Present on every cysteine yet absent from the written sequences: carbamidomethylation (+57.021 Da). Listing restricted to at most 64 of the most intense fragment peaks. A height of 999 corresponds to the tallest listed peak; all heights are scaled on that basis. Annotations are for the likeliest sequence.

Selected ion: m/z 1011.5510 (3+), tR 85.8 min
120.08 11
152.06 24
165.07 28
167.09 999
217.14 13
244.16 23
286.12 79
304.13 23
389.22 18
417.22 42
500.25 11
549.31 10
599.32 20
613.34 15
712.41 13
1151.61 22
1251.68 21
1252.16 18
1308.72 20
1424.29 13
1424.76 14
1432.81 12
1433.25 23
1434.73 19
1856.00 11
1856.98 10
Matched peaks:
mz,ion
244.16,y2
1308.72,y12
120.08,imm(F)
549.31,y5
1856.98,y18
Candidate sequences:
1. LLYRATMILTVGGTAYAIYELAVASFPK	tentative, 60%
Precursor neutral mass: 3031.631 Da

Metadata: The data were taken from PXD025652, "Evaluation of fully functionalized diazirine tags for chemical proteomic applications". Source organism: Homo sapiens. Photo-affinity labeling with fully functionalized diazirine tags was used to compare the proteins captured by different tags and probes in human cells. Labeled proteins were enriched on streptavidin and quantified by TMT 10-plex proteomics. Enzyme used for proteolysis: trypsin. Fragmentation was carried out by HCD, with Orbitrap Fusion Lumos as the instrument.